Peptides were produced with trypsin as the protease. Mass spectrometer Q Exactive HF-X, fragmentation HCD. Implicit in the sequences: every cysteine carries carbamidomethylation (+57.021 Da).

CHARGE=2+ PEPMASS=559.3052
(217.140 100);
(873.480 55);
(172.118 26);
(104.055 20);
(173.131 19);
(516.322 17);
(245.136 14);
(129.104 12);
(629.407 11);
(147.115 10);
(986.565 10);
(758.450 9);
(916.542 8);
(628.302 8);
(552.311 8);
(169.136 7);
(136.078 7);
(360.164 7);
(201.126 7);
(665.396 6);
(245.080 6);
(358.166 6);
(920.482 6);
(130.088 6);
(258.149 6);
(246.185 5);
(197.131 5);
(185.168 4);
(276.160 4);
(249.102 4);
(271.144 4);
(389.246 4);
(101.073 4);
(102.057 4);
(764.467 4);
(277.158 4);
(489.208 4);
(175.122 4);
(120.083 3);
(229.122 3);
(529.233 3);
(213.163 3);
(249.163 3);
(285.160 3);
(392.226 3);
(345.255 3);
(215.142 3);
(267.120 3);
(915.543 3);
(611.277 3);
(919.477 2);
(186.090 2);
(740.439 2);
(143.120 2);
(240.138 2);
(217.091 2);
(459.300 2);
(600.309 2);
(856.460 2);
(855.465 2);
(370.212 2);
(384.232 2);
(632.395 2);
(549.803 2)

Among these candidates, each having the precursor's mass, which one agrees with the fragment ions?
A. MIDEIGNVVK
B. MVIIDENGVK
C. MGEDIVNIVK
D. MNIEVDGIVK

A

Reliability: fairly high
Fragment annotation: 217.14 -> a(2) | 873.48 -> y(8) | 104.06 -> imm(M) | 516.32 -> y(5) | 245.14 -> b(2) | 129.10 -> y(1)-H2O | 629.41 -> y(6) | 147.12 -> y(1) | 986.57 -> y(9) | 758.45 -> y(7) | 360.16 -> b(3) | 201.13 -> int(ID-CO) | 245.08 -> int(DE) | 358.17 -> int(IDE) | 130.09 -> y(1)-NH3 | 246.19 -> y(2) | 271.14 -> int(GNV) | 102.06 -> imm(E) | 489.21 -> b(4) | 229.12 -> int(ID) | 285.16 -> int(IGN) | 345.26 -> y(3) | 740.44 -> y(7)-H2O | 459.30 -> y(4) | 856.46 -> y(8)-NH3 | 855.47 -> y(8)-H2O | 370.21 -> int(GNVV) | 384.23 -> int(IGNV)